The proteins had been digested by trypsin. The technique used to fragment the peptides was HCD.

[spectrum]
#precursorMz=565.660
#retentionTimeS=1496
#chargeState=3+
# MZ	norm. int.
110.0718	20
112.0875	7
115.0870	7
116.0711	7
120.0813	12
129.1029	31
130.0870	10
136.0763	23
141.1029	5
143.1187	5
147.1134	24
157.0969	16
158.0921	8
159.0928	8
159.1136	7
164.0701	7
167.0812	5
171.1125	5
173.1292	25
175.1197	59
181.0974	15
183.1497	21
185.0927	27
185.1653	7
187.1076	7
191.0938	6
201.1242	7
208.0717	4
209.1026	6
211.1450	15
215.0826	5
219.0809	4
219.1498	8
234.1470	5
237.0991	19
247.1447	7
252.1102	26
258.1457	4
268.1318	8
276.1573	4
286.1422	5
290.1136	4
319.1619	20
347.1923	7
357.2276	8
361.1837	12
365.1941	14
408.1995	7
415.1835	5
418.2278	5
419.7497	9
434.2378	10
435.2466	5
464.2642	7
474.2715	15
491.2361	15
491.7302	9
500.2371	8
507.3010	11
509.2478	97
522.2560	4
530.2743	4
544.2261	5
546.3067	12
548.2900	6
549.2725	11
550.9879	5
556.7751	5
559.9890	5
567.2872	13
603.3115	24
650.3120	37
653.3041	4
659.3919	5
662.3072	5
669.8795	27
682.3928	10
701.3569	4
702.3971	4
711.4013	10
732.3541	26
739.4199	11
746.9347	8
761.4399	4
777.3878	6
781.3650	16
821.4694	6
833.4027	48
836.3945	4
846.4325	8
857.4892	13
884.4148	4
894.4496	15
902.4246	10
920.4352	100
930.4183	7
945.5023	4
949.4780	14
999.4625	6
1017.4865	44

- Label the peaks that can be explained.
  - y1, 175.1197
- y5, 546.3067
- y6, 659.3919
- y8, 857.4892
- y9^2, 507.3010
- y12^2, 669.8795
- b2, 201.1242
- b3, 357.2276
- b6, 682.3928
- b7^2, 419.7497
- b13^2, 711.4013
- y1-NH3, 158.0921
- y13-NH3^2, 739.4199
- b7-NH3, 821.4694
- b13-H2O^2, 702.3971
- a2, 173.1292
- parent-NH3^3, 559.9890
- imm(R-NH3), 112.0875

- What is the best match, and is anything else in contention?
  SIRPLDRPTINASVR, confident, 99%
Likely also present: IPSTEEIADR, charge 2, m/z 565.79; its peaks: b2 211.1450, y3 361.1837, y4 474.2715, y5 603.3115, y6 732.3541, y7 833.4027, y8 920.4352, y9 1017.4865